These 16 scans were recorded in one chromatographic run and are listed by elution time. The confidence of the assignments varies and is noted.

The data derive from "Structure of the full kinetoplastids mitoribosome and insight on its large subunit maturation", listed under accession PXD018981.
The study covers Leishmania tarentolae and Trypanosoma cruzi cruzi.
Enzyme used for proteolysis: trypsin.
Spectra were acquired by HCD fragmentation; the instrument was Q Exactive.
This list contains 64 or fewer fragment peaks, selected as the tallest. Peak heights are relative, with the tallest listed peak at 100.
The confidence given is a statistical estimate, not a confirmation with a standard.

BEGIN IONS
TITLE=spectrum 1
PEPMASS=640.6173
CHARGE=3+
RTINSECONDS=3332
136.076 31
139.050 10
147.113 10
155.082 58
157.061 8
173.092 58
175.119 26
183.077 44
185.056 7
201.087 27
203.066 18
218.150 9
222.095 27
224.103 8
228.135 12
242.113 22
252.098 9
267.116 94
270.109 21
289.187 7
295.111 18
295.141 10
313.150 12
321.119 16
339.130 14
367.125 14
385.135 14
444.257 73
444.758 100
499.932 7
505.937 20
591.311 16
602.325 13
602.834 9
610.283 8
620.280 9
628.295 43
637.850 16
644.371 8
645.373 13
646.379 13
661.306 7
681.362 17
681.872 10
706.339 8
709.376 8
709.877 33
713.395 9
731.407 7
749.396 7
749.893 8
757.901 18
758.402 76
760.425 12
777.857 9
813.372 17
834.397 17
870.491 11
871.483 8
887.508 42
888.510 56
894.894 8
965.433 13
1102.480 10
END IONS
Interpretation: MYADSIHHMGAN(deam)GSGTAAK [0.99]
Identified fragments: a2 = 267.116, Imm-Y = 136.076, b2 = 295.111, y17++ = 813.372, y10 = 834.397, y7 = 591.311, y11 = 965.433, y1 = 147.113, y16++ = 777.857, y13++ = 620.280, y2 = 218.150, y8 = 706.339, y18++ = 894.894, y3 = 289.187

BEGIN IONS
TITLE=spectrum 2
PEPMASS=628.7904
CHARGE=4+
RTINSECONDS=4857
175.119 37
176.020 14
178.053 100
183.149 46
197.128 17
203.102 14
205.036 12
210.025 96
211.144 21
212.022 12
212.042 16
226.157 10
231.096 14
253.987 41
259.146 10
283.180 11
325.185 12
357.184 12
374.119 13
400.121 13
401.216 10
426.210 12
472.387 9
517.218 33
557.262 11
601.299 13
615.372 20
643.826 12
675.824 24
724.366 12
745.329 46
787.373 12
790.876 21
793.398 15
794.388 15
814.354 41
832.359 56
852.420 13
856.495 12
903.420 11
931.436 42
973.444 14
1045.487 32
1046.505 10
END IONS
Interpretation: RAEC(cam)IDSVTESM(ox)SVAEDAAAARR via the M+1 peak [0.90]
Identified fragments: b7 = 832.359, b6 = 745.329, b8 = 931.436, b7-H2O = 814.354, y1 = 175.119, b4 = 517.218, y13++ = 675.824, y15++ = 790.876, y6 = 615.372, y13-CH4SO++ = 643.826, b3 = 357.184

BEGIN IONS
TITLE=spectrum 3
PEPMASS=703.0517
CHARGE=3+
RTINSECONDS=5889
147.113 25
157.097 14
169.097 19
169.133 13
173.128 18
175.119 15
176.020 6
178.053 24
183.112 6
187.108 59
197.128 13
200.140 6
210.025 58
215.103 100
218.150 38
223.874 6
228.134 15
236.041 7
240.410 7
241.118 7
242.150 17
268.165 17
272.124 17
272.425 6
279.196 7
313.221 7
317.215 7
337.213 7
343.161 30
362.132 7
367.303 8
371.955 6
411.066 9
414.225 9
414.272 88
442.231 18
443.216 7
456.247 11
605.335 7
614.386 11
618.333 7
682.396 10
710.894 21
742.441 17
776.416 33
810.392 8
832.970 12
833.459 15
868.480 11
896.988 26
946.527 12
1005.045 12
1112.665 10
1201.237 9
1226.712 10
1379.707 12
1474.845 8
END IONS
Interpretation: VDVGAIMGHNEKIQSLPVAK via the M+1 peak [0.99]
Identified fragments: b2 = 215.103, y4 = 414.272, a2 = 187.108, y2 = 218.150, y14++ = 776.416, int DVGA = 343.161, y17++ = 896.988, y1 = 147.113, y13++ = 710.894, b5 = 442.231, int DVG = 272.124, int PVA = 268.165, int IQ = 242.150, y7 = 742.441, int VGA = 228.134, int VG = 157.097, int PV = 197.128, int PV-CO = 169.133, y18++ = 946.527, y15++ = 832.970, y6 = 614.386, y16++ = 868.480, y12++ = 682.396, y10 = 1112.665, y11 = 1226.712, y11-NH3++ = 605.335, y3 = 317.215, y2-H2O = 200.140

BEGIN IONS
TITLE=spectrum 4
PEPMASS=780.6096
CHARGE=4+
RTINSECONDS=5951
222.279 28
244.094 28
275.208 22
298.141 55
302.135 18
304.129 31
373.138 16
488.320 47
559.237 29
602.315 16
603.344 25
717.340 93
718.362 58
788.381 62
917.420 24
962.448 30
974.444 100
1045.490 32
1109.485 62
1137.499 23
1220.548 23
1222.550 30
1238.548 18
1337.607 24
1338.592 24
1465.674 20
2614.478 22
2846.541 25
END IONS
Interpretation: KATETADAEGYTVDSLQDIM(ox)EDDDGGVKK via the M+2 peak [0.99]
Identified fragments: b10 = 974.444, b7 = 717.340, y10 = 1109.485, b8 = 788.381, y7 = 718.362, y5 = 488.320, y9 = 962.448, y11 = 1222.550, int QD = 244.094, y6 = 603.344, b13 = 1337.607, b9 = 917.420, b12-H2O = 1220.548, b11 = 1137.499, y2 = 275.208, y13 = 1465.674, int ATE = 302.135, b12 = 1238.548, b6 = 602.315, int DAEG = 373.138

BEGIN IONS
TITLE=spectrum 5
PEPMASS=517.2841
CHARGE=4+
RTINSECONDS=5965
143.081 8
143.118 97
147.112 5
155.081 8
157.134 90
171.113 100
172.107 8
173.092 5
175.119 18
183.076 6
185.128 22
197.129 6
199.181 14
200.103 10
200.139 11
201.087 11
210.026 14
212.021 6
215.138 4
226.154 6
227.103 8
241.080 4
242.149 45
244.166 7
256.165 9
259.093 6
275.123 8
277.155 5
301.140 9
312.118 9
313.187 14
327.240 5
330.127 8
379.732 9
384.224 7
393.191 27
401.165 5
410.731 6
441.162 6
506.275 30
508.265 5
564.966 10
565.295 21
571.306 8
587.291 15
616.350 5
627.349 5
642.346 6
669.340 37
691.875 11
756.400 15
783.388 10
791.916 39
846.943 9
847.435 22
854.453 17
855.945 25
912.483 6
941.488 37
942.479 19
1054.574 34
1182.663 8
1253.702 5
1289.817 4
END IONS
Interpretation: VAAIQAEEAKLSGKYISMR via the M+1 peak [0.99]
Identified fragments: b2 = 171.113, a2 = 143.118, int AI-CO = 157.134, b3 = 242.149, y14++ = 791.916, y8 = 941.488, y5 = 669.340, y9 = 1054.574, y4 = 506.275, y3 = 393.191, y15++ = 855.945, int AI = 185.128, y15-NH3++ = 847.435, y1 = 175.119, y7 = 854.453, y13++ = 756.400, int AIQ = 313.187, y12++ = 691.875, int AK = 200.139, int AE = 201.087, int QA = 200.103, y15-H2O++ = 846.943, int AAI = 256.165, int AEE-H2O = 312.118, y10 = 1182.663, int AA = 143.081, int AEE = 330.127, int QA-CO = 172.107, int AAIQ = 384.224, int AE-H2O = 183.076, y16++ = 912.483, int EE = 259.093, int AE-CO = 173.092, y11++ = 627.349, int AEEA = 401.165, int YI = 277.155, y11 = 1253.702, int EE-H2O = 241.080

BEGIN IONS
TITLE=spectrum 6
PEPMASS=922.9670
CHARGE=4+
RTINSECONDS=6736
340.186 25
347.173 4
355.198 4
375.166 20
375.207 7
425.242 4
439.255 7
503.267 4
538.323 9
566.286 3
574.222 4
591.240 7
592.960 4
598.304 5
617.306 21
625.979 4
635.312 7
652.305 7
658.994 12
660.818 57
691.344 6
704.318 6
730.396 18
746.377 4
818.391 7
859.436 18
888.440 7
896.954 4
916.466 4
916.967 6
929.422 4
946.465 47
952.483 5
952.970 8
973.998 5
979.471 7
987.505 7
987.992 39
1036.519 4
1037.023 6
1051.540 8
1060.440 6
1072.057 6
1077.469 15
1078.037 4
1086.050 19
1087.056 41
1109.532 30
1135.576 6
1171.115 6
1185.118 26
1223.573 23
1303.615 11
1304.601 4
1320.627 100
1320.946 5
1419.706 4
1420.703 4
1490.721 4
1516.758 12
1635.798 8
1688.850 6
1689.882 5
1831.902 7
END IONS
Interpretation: VVPELPEKYRPHQN(deam)GIDQAPVPNYSEINQMPK [0.95]
Identified fragments: y11 = 1320.627, y11++ = 660.818, y8 = 946.465, b19++ = 1087.056, y9 = 1109.532, b21++ = 1185.118, int PEL = 340.186, y10 = 1223.573, y5 = 617.306, int PNY = 375.166, y6 = 730.396, y7 = 859.436, y13 = 1516.758, y11-NH3 = 1303.615, b5 = 538.323, b18++ = 1051.540, int VPEL = 439.255, int PNYSE = 591.240, y3 = 375.207, y11-NH3++ = 652.305, b17++ = 987.505, b20++ = 1135.576, y12 M+1 = 1420.703, y4 = 503.267, int PEK = 355.198, b4 = 425.242, b19-H2O++ = 1078.037, y12 = 1419.706, int PELPE = 566.286

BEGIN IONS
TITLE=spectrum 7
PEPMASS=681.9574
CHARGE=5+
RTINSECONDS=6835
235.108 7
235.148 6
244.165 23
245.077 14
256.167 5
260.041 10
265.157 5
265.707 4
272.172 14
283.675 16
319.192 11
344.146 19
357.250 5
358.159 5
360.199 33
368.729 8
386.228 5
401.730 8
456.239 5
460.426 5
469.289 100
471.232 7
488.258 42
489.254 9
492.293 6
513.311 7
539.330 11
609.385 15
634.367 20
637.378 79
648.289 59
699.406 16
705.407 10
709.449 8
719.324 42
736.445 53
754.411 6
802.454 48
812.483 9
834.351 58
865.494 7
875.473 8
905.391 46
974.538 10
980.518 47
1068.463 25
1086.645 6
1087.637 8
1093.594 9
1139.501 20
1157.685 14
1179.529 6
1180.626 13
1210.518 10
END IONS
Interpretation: VRVNPAVEDLSPAQQHKLVLAAYADAC(cam)QQGR via the M+1 peak [0.98]
Identified fragments: b4 = 469.289, b6 = 637.378, y5 = 648.289, y7 = 834.351, b7 = 736.445, b9 = 980.518, y8 = 905.391, y4 = 488.258, y6 = 719.324, y3 = 360.199, y9 = 1068.463, y10 = 1139.501, int VED = 344.146, b5++ = 283.675, a6 = 609.385, int ED = 245.077, b11 = 1180.626, b6++ = 319.192, y11 = 1210.518, b10 = 1093.594, b7++ = 368.729, b8 = 865.494, int AY = 235.108, y4-NH3 = 471.232, b4++ = 235.148, int LAA = 256.167, int EDL = 358.159

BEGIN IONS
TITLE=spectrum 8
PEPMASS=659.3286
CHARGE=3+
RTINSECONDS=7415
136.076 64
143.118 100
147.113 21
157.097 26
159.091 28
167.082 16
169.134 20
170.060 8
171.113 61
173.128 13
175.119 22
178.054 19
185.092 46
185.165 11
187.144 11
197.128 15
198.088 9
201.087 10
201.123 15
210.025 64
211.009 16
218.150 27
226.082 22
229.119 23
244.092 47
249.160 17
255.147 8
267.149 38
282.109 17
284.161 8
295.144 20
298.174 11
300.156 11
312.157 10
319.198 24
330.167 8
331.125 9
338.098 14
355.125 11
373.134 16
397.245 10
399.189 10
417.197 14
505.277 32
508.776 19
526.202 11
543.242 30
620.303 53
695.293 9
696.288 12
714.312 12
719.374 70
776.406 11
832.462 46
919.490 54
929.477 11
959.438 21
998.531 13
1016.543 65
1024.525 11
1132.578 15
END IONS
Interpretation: AVENESTLDPSLVDWTAK via the M+1 peak [0.99]
Identified fragments: a2 = 143.118, y6 = 719.374, y9 = 1016.543, b2 = 171.113, y8 = 919.490, y5 = 620.303, int EN = 244.092, y7 = 832.462, int PS = 185.092, y4 = 505.277, b5 = 543.242, Imm-W = 159.091, y2 = 218.150, int PS-CO = 157.097, y3 = 319.198, int VE = 229.119, int EN-H2O = 226.082, b9 = 959.438, y1 = 147.113, y9++ = 508.776, int ENE = 373.134, int PS-H2O = 167.082, y2-NH3 = 201.123, int STLD = 417.197, y9-H2O = 998.531, b3 = 300.156, int PSL = 298.174, int ENE-H2O = 355.125, int PSLV = 397.245, int TLD-H2O = 312.157, int NES = 331.125, int TLD = 330.167

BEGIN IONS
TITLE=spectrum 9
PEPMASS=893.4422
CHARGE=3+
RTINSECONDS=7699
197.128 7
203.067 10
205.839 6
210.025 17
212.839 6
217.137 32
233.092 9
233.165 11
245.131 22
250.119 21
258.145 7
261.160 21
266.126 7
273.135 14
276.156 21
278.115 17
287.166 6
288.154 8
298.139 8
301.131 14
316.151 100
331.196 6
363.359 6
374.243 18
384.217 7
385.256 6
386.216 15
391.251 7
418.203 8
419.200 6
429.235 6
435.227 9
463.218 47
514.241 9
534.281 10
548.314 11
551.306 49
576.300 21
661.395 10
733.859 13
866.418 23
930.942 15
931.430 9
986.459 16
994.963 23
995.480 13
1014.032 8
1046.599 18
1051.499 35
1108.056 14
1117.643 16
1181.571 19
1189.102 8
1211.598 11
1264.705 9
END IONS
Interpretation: SDLFLLQEHQPTESWSLDYGRR via the M+1 peak [0.90]
Identified fragments: b3 = 316.151, y4 = 551.306, b4 = 463.218, y17++ = 1051.499, y14++ = 866.418, y16++ = 994.963, y4++ = 276.156, b5 = 576.300, int LF = 261.160, y19++ = 1181.571, int LFL = 374.243, y16-NH3++ = 986.459, y15++ = 930.942, y18++ = 1108.056, y12++ = 733.859, int LF-CO = 233.165, b10 = 1211.598, b2 = 203.067, y4-NH3 = 534.281, a4 = 435.227, a3 = 288.154, b3-H2O = 298.139, int HQ = 266.126

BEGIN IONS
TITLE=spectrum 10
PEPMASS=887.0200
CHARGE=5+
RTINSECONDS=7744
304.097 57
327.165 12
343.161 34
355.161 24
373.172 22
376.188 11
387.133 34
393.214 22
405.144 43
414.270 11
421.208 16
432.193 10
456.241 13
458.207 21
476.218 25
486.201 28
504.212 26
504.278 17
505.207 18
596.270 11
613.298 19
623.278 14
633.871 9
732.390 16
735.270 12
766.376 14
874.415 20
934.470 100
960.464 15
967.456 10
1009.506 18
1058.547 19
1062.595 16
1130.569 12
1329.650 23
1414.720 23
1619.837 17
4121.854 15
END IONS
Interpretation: MGDTVGDVAIQQFRN(deam)AQPFDMEDKDPQGFQKPAPEVYMK via the M+2 peak [0.25]; alternatively MGDTVGDVAIQQFRNAQPFDMEDKDPQGFQKPAPEVYMK via the M+3 peak [0.10]; alternatively MGDTVGDVAIQQFRNAQ(deam)PFDMEDKDPQGFQKPAPEVYMK via the M+2 peak [0.05]; alternatively MGDTVGDVAIQ(deam)QFRNAQPFDMEDKDPQGFQKPAPEVYMK via the M+2 peak [0.05]
Either deamidation, or the instrument picked a heavier isotope.
Identified fragments (best match): y8 = 934.470, b3 = 304.097, b4 = 405.144, int GDVA = 343.161, b4-H2O = 387.133, b5-H2O = 486.201, b5 = 504.212, a5 = 476.218, int EDK-H2O = 355.161, int EDK = 373.172, y14 = 1619.837, y6 = 766.376, int PFDMED = 735.270

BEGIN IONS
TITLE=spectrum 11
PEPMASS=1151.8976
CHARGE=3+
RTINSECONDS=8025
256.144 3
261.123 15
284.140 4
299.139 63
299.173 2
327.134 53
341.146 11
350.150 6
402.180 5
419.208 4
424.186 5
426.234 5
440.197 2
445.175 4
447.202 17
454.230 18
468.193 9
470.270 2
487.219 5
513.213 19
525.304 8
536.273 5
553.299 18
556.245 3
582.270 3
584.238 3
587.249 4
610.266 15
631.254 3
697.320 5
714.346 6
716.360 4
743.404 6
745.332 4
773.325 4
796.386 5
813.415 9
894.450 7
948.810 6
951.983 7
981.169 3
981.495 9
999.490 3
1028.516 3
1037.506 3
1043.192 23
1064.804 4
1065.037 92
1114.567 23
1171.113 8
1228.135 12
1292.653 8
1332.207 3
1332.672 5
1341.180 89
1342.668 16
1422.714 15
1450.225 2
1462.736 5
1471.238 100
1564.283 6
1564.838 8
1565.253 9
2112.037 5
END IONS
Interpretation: YYWPYPENLVPEGATTSPFQSSPVPSVRER [0.90]
Identified fragments: y27++ = 1471.238, y20++ = 1065.037, y25++ = 1341.180, a2 = 299.139, b2 = 327.134, y21++ = 1114.567, y28+++ = 1043.192, b3 = 513.213, int PENL = 454.230, int PENLV = 553.299, int YWP = 447.202, y26++ = 1422.714, b4 = 610.266, int PY = 261.123, y23++ = 1228.135, int PEN = 341.146, y24++ = 1292.653, y22++ = 1171.113, y18++ = 951.983, int YW = 350.150, y28++ = 1564.283, int PYPENL = 714.346, y20-NH3 = 2112.037, int PYPE = 487.219, y27-NH3++ = 1462.736, y25-NH3++ = 1332.672, a5 = 745.332, int WP = 284.140, b5 = 773.325, int WP-CO = 256.144, a4 = 582.270, y8++ = 470.270

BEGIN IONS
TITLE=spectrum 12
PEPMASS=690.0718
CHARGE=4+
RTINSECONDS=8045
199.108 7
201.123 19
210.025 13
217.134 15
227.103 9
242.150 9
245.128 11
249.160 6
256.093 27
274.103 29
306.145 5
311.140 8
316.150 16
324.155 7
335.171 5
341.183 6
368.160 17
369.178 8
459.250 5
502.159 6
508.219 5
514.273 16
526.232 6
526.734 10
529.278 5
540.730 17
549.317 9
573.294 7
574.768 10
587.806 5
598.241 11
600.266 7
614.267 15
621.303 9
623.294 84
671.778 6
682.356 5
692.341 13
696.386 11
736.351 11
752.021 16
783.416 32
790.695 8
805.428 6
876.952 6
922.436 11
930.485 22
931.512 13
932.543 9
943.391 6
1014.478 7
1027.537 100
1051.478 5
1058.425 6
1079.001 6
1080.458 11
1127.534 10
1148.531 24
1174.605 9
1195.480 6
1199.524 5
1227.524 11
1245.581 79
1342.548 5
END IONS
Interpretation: DASLDPEC(cam)DVRGEHFPFSFFVQR via the M+2 peak [0.99]
Identified fragments: y8 = 1027.537, y6 = 783.416, b3 = 274.103, b3-H2O = 256.093, y7 = 930.485, y8++ = 514.273, int SLD = 316.150, y18+++ = 752.021, y5 = 696.386, y18++ = 1127.534, y9 = 1174.605, y4 = 549.317, b4-H2O = 369.178, y16++ = 1014.478, y17++ = 1079.001, int DPEC(cam) = 502.159, y14++ = 876.952, y9++ = 587.806

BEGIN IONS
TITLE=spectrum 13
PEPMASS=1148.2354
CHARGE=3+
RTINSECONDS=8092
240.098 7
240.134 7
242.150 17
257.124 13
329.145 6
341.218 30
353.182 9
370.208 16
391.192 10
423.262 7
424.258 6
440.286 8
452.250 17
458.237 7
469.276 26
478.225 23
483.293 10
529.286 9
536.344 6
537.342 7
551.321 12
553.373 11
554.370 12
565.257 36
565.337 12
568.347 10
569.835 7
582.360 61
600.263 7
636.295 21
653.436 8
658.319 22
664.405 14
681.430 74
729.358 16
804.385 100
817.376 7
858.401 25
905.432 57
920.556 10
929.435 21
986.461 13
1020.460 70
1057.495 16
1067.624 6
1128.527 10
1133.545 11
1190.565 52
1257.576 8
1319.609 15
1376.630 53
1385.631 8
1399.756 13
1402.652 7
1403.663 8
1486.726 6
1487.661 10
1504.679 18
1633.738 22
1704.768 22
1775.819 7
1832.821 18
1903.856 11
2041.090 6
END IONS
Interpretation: VLQQLVPAAFAAEAEAGAAEQGEGIDTPAASSSER via the M+1 peak [0.99]
Identified fragments: y8 = 804.385, b6 = 681.430, y10 = 1020.460, b5 = 582.360, y9 = 905.432, y14 = 1376.630, y12 = 1190.565, y5 = 565.257, b3 = 341.218, b4 = 469.276, y4 = 478.225, y16 = 1633.738, y17 = 1704.768, y6 = 636.295, y15 = 1504.679, y19 = 1832.821, int LQ = 242.150, b4-NH3 = 452.250, int LQQ = 370.208, y13 = 1319.609, b6-NH3 = 664.405, int QQ = 257.124, b5-NH3 = 565.337, a5 = 554.370, y20 = 1903.856, y11 = 1133.545, b9 = 920.556, y15-NH3 = 1487.661, int LQQL = 483.293, y3 = 391.192, a6 = 653.436, int PAA = 240.134, int PAAFA = 458.237, y16++ = 817.376, y18 = 1775.819, int AEQ = 329.145, b10 = 1067.624

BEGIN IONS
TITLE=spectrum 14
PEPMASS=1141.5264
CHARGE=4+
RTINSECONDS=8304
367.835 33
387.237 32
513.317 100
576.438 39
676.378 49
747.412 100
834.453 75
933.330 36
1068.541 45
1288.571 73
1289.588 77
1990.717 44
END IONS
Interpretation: AMAEERDWWLPDPMLEVTDMRTDNASAQSFSFSAYPAVAR via the M+1 peak [0.50]; alternatively AMAEERDWWLPDPMLEVTDMRTDN(deam)ASAQSFSFSAYPAVAR [0.05]
Either deamidation, or the instrument picked a heavier isotope.
Identified fragments (best match): y7 = 747.412, y5 = 513.317, y8 = 834.453, b10 = 1288.571, y6 = 676.378, y10 = 1068.541

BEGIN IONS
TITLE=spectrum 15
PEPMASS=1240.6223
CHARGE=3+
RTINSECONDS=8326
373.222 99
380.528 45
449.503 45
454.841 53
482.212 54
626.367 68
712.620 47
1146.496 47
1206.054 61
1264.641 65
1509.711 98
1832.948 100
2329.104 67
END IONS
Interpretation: KPAESTDVAGTSWSALGLDPLISSAAEQFYGPVPTR via the M+1 peak [0.60]
Identified fragments: y3 = 373.222, y6 = 626.367, y11 = 1264.641

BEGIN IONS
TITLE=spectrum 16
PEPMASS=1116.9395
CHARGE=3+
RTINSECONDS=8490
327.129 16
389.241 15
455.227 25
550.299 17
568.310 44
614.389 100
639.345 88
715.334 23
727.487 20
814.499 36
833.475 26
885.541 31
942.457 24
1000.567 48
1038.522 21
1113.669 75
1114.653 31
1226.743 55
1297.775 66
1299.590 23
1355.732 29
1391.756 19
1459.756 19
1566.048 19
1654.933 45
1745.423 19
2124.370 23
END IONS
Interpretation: NPDKLAPSSGASIDNLLEDLALLDASLPKIEK via the M+1 peak [0.85]; alternatively NPDKLAPSSGASIDN(deam)LLEDLALLDASLPKIEK [0.05]
Either deamidation, or the instrument picked a heavier isotope.
Identified fragments (best match): y5 = 614.389, b6 = 639.345, y10 = 1113.669, y12 = 1297.775, y11 = 1226.743, y9 = 1000.567, y15 = 1654.933, b5 = 568.310, y7 = 814.499, y8 = 885.541, b4 = 455.227, b11 = 1038.522, b5-H2O = 550.299, b3 = 327.129, y3 = 389.241